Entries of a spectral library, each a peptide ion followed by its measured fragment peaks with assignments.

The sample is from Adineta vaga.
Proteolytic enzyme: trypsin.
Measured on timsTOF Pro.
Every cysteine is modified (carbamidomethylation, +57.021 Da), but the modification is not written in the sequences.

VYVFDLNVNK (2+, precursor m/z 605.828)
192.067 2
235.146 22 a2+
261.141 2
261.159 4 y2+
263.104 3 FD internal
263.139 19 b2+
276.135 2
279.099 2
298.143 2
343.162 8 DLN internal
353.185 2
360.223 7 y3+
362.171 4 VFD internal
362.219 2
363.212 3
374.177 2
376.187 5 FDL internal
414.234 5
425.726 2
433.710 2
439.241 2
440.206 2
441.247 2 LNVN internal
448.260 2
453.206 2
457.241 2 y4-NH3+
459.192 2
462.193 2
474.267 20 y4+
475.197 2
475.258 4 VFDL internal
490.231 15 FDLN internal
501.288 2
525.281 2
526.239 3
539.772 2
544.274 4
556.274 2
556.296 3 y9++
557.792 3
559.257 2
561.304 5
561.327 2
568.210 2
568.796 2
569.292 2
571.288 4
572.273 3
574.362 2
575.289 2
575.328 2
575.812 2
586.255 2
586.285 2
587.350 22 y5+
588.410 2
589.300 20
597.328 2
607.783 2
638.317 2
644.344 2
657.675 2
661.331 3
669.326 3
671.286 2
671.339 3
685.357 2 y6-NH3+
688.331 2
688.369 12
694.337 2
702.382 54 y6+
703.343 4
704.329 2
705.352 20
719.377 2 b6-H2O+
749.391 2
753.372 2
802.413 3
803.409 4
814.426 2
818.439 4
819.444 5
832.428 6 y7-NH3+
833.412 4 b7-H2O+
833.441 2
843.434 2
849.448 100 y7+
850.412 2
852.439 2
852.466 2
860.429 2
913.486 2
931.485 4 y8-NH3+
931.523 4
948.518 75 y8+
1046.559 2
1077.529 2
1082.708 2
1094.542 3 y9-NH3+
1111.582 13 y9+
Posterior probability: 99%

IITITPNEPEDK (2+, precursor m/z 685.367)
199.188 2
227.176 4 b2+
255.119 2
260.145 3
284.198 2
310.214 14 b3-H2O+
313.152 2 TPN internal
314.097 2
316.190 9 TIT internal
322.161 2
328.225 21 b3+
393.214 5
395.303 4
406.185 2
411.261 6
413.313 2
414.207 3
421.177 2
423.296 4 b4-H2O+
424.212 2
429.272 5 ITIT internal
442.195 3 TPNE internal
465.210 3 y8++
466.251 2
470.228 4 y4-H2O+
488.237 30 y4+
497.334 4
506.295 2
506.339 3
513.252 3 y9-NH3++
524.345 4 b5-H2O+
531.271 3
531.293 4
541.314 2
542.360 6 b5+
555.276 3
562.790 2
563.277 10 y10-H2O++
567.242 3 PNEPE internal
572.282 4 y10++
593.280 5
599.268 7 y5-H2O+
617.275 11 y5+
633.827 2
649.282 2
656.325 5
660.368 3
662.376 3
667.373 2
668.291 2
668.318 3
676.346 2
676.360 4 p-H2O++
676.863 14
677.346 3
678.325 5
682.271 8 PNEPED internal
682.329 2
698.457 3
700.273 2
706.364 2
713.320 2 y6-H2O+
731.323 9 y6+
735.341 2
736.405 2
773.405 2
783.310 2
801.332 3
803.885 2
810.371 9 y7-H2O+
811.347 2 y7-NH3+
812.350 3
828.375 100 y7+
831.397 3
840.397 4
841.449 2
869.474 2
885.401 5
886.480 12
895.415 6
911.409 3 y8-H2O+
912.417 4
912.534 4
913.400 3
926.467 4
929.422 65 y8+
930.381 2
930.459 2
998.511 5
1004.476 2
1042.505 23 y9+
1043.473 2
1079.512 3
1111.598 3
1113.518 4
1125.543 4 y10-H2O+
1143.552 72 y10+
1243.579 4
1256.624 3 y11+
1257.646 4
Posterior probability: 99%

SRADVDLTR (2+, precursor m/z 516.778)
227.112 3 b2-NH3+
228.116 3
244.139 2 b2+
259.140 3 y2-NH3+
260.101 2
276.165 6 y2+
278.124 3
286.152 2
297.646 2
298.150 5 b3-NH3+
307.709 2
310.183 5
315.175 2 b3+
322.654 2 b6++
323.153 2
326.144 4
332.201 4
333.192 2
358.222 3
372.224 3 y3-NH3+
372.236 2
389.251 47 y3+
402.170 2
413.179 3 b4-NH3+
429.723 5 b8++
430.206 27 b4+
442.236 2
445.234 2
455.242 3
464.746 5 y8-NH3++
470.228 2
472.196 4
484.251 5
485.756 3
486.279 3
487.253 6 y4-NH3+
494.763 2
495.768 4
495.837 3
499.261 10
499.746 2
500.190 8
501.766 5
502.762 3
504.280 17 y4+
507.769 4 p-H2O++
508.270 13
529.274 10 b5+
536.341 2
540.238 2
546.297 10
555.278 2
557.269 2
559.318 2
569.777 2
572.317 11
576.269 2
585.257 2
586.320 2 y5-NH3+
588.336 2
594.279 2
603.347 32 y5+
613.277 13
614.294 2
615.293 2
627.279 7 b6-NH3+
641.341 4
644.268 4
644.301 100 b6+
683.341 2
697.382 2
700.361 2 y6-H2O+
718.372 27 y6+
719.384 10
725.374 2
726.368 2
727.380 3
729.380 4
730.414 2
732.433 2
741.384 2
745.365 2
745.383 2
757.385 23 b7+
772.397 2
789.412 58 y7+
790.434 2
791.398 2
791.426 4
792.414 2
799.407 3
802.397 2
814.400 3
815.438 2
830.427 3
830.447 6
840.421 4 b8-H2O+
858.429 18 b8+
876.444 10
911.464 2
Posterior probability: 99%

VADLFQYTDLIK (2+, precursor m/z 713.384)
239.176 5
247.104 4
247.146 4
261.160 4 LF internal
276.134 12 FQ internal
286.139 74 b3+
300.155 10 ADL internal
330.165 5 TDL internal
331.163 3
358.175 5
371.229 23 a4+
373.283 8 y3+
376.197 4
380.147 8 YTD internal
386.240 3
388.188 6
390.222 3
394.223 3
399.225 22 b4+
401.219 4
402.221 4
414.198 4
419.231 9
427.201 3
434.212 4
439.202 4
447.227 13 ADLF internal
448.224 4
465.232 3
473.280 5
475.255 6
488.308 29 y4+
490.197 4
491.172 6
492.187 5
493.232 8 YTDL internal
501.272 4
505.250 5
505.767 3 y8-NH3++
508.207 15 QYTD internal
510.257 5
518.296 6 a5+
543.292 6
543.802 4
546.294 8 b5+
571.349 4 y5-H2O+
572.318 3
575.287 5
582.302 3
589.356 48 y5+
593.296 6
603.278 4
604.262 10
606.312 13
614.357 4
621.288 21
637.258 4
646.361 4
655.275 8
658.349 3
667.305 4
669.322 3
674.350 6 b6+
676.356 4
686.389 3
704.377 4 p-H2O++
715.839 4
723.325 3
724.333 4
733.320 6
734.370 5
734.405 5 y6-H2O+
740.364 5
750.347 3
752.418 82 y6+
752.447 5
753.387 4
768.357 14
837.419 7 b7+
845.434 5
854.447 4
862.468 23 y7-H2O+
863.458 29 y7-NH3+
880.476 100 y7+
882.445 6
883.378 4
883.404 4
891.452 3
951.446 3
992.510 6
996.469 5
1010.545 4
1011.524 4
1027.545 97 y8+
1036.475 4 b9-NH3+
1140.638 14 y9+
1141.621 4
1238.622 3 y10-NH3+
1255.657 26 y10+
1326.702 13 y11+
Posterior probability: 99%

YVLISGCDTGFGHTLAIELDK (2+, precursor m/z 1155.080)
243.134 28
262.137 27 y2+
304.162 24
364.191 28
375.221 23 y3+
375.230 27
376.222 89 b3+
378.224 31
406.185 19
418.271 19
445.241 45
461.315 34
480.240 18
489.308 49 b4+
495.332 20
503.268 20
504.263 100 y4+
505.273 44
515.279 21
548.278 20
555.275 24
576.349 30 b5+
586.270 21
605.324 20
605.367 18
617.347 33 y5+
632.389 27
641.296 22
663.255 18
670.373 20 y6-H2O+
688.375 57 y6+
689.393 46
703.411 21
715.836 19
719.454 23
732.396 22
738.296 29
772.318 28
782.388 26
791.367 21
801.470 61 y7+
803.386 24
827.887 26
839.401 20
864.404 19
867.416 22 y16++
886.950 33
891.431 28
899.966 19
902.515 22 y8+
910.924 53 y17++
910.939 20
932.955 30
941.443 19
950.957 21
967.481 21 y18++
967.960 21 b18++
968.472 56
992.449 23
1009.461 20 b9+
1016.551 25
1024.009 51 y19++
1024.206 18
1024.475 32
1024.531 21
1040.569 27
1049.464 20
1083.377 23
1084.516 24
1090.587 18
1091.539 41
1106.039 19
1111.587 26
1125.967 20
1126.425 22
1137.574 23
1141.037 38
1146.068 33 p-H2O++
1146.514 28
1146.596 49
1147.083 81
1147.560 36
1147.825 22
1147.981 24
1148.072 82
1157.526 41
1157.559 38
1157.615 21
1157.659 22
1158.042 48
1158.116 37
1167.170 24
1170.377 20
1172.544 22
1272.569 22
1300.634 27
1330.598 23
1383.426 20
1401.733 33 y13+
1509.695 18
Posterior probability: 99%

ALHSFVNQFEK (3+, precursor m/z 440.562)
138.523 8
232.119 10
232.136 22
243.109 8
249.123 13
251.150 8
255.641 9
258.142 10 y2-H2O+
258.149 11
259.106 15
264.650 19
276.156 8 y2+
295.637 17
299.126 13
311.106 8
315.672 8
322.187 32 b3+
328.668 8
340.134 9
340.198 8
342.788 13
354.160 20
356.125 9
366.183 9
372.164 19 HSF internal
374.189 12 y6-NH3++
387.168 18
391.214 52 b4-H2O+
399.677 11
400.181 13
405.215 17 y3-H2O+
406.183 12
409.208 11
409.223 26 b4+
410.221 24
422.210 12
423.223 57 y3+
443.239 14
444.223 16
445.201 8
467.225 9
469.261 11
478.228 10
479.201 9
482.091 10
485.243 8
485.264 9
485.701 10
489.237 9
492.257 13
494.192 15
495.236 8
510.287 20
511.224 8
511.272 14
516.238 9
520.252 10
528.299 47
529.293 9
534.252 37 y4-NH3+
536.269 12
538.279 100 b5-H2O+
551.765 12
552.309 12
556.286 70 b5+
557.297 32
560.267 10
561.259 14
572.223 11
578.756 8
584.773 10
585.269 19
586.259 17
599.866 9
607.337 8
625.311 11
628.363 9
630.292 14
631.276 48
633.273 15
637.339 8 b6-H2O+
638.349 13
648.298 57 y5-NH3+
653.308 9
655.353 28 b6+
659.273 11
665.308 12
665.332 100 y5+
676.291 27
718.309 9
730.343 10
758.361 8
764.397 12 y6+
769.391 11 b7+
770.405 9
880.423 22 b8-NH3+
897.454 16 b8+
899.471 8
965.443 12
998.497 17 y8+
Posterior probability: 99%